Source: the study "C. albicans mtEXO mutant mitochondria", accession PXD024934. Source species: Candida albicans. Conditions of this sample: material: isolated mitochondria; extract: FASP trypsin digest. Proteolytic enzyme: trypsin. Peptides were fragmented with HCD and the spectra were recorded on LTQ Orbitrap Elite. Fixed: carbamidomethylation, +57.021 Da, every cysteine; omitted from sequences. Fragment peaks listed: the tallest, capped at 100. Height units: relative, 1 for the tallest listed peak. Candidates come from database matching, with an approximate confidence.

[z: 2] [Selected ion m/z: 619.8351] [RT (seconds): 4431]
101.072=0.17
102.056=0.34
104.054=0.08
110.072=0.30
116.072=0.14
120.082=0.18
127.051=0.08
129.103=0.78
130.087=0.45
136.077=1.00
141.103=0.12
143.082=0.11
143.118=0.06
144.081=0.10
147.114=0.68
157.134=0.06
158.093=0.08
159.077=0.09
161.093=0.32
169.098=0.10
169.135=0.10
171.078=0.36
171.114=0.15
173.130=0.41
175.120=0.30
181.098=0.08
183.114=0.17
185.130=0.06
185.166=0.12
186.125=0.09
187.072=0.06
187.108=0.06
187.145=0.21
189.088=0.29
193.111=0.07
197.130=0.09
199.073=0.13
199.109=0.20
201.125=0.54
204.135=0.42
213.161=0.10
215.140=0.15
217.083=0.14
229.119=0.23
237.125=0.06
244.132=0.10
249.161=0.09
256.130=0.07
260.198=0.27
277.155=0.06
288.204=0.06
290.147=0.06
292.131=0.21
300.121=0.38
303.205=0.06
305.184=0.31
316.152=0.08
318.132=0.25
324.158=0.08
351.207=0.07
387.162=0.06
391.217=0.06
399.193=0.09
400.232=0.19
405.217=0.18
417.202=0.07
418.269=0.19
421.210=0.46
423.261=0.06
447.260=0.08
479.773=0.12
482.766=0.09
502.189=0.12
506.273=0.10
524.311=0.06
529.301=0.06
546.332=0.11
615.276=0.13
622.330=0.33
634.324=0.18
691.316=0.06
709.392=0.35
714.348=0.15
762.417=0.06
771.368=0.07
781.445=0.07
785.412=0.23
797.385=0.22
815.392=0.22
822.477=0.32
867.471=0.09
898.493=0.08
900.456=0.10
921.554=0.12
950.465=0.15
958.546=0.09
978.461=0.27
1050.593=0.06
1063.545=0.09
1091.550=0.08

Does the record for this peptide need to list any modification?
None to report.

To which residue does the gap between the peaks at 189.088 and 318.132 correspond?
The two peaks differ by 129.044; this matches glutamate (E), residue mass 129.043.

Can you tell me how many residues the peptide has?
Length: 11 residues.

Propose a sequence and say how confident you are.
TSEVLYQITGK, strong

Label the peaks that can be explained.
101.072 (Q immonium) | 102.056 (E immonium) | 129.103 (y1-H2O) | 130.087 (y1-NH3) | 136.077 (Y immonium) | 147.114 (y1) | 161.093 (a2) | 171.078 (b2-H2O) | 186.125 (y2-H2O) | 187.108 (y2-NH3) | 189.088 (b2) | 204.135 (y2) | 300.121 (b3-H2O) | 305.184 (y3) | 316.152 (internal SEV) | 318.132 (b3) | 399.193 (b4-H2O) | 405.217 (internal LYQ) | 417.202 (b4) | 418.269 (y4) | 529.301 (y5-NH3) | 546.332 (y5) | 709.392 (y6) | 822.477 (y7) | 921.554 (y8) | 1050.593 (y9)

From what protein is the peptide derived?
Oxysterol-binding protein-like protein OBPa (OBPA, Q9UW25), residues 271 to 281.

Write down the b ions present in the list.
b2, b3 and b4.

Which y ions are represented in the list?
y1, y2, y3, y4, y5, y6, y7, y8 and y9.